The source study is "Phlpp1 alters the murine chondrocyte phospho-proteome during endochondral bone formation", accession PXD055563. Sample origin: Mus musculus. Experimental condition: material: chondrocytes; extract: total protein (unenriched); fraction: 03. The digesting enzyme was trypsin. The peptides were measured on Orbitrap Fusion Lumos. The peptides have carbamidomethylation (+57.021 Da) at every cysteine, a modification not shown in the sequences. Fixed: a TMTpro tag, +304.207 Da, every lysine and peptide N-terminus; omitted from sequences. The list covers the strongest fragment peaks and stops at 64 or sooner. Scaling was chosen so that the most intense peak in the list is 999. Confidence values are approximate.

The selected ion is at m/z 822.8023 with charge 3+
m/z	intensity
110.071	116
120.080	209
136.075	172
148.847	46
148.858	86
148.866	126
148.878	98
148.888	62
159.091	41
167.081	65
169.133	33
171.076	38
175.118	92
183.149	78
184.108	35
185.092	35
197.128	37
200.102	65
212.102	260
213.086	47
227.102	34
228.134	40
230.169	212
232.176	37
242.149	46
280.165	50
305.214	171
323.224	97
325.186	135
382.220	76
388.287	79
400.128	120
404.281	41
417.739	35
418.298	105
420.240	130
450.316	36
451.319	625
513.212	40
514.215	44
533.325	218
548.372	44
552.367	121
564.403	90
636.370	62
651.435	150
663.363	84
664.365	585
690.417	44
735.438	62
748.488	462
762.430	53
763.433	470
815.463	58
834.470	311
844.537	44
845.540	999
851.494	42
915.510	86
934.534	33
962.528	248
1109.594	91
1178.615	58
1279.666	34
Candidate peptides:
- DLMVAQFSTPNLPPSLK (0.99)
PTMs: only the fixed ones | Molecular formula: C100[13C]14H186N22[15N]4O31S | Theoretical neutral mass: 2465.3849 Da | Intensity explained: 68% | Backbone bonds with an ion: 12 of 16 | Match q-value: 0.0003 | Protein: Acylamino-acid-releasing enzyme (Apeh, Q8R146) | Location: 418-434 | Neutral mass: 2465.385 Da | Order not fixed by the main ion series: S8-L12
Fragment assignments: 451.319 y1, 564.403 y2, 651.435 y3, 748.488 y4, 845.540 y5, 420.240 b1, 533.325 b2, 664.365 b3, 763.433 b4, 834.470 b5, 962.528 b6, 1109.594 b7, 1178.615 b8-H2O, 1279.666 b9-H2O, 636.370 a3, 735.438 a4, 934.534 a6, 167.081 int PS-H2O, 184.108 int PN-CO, 185.092 int PS, 200.102 int AQ, 212.102 int PN, 228.134 int NL, 325.186 int PNL, 120.080 imm. F, 305.214 cleaved tag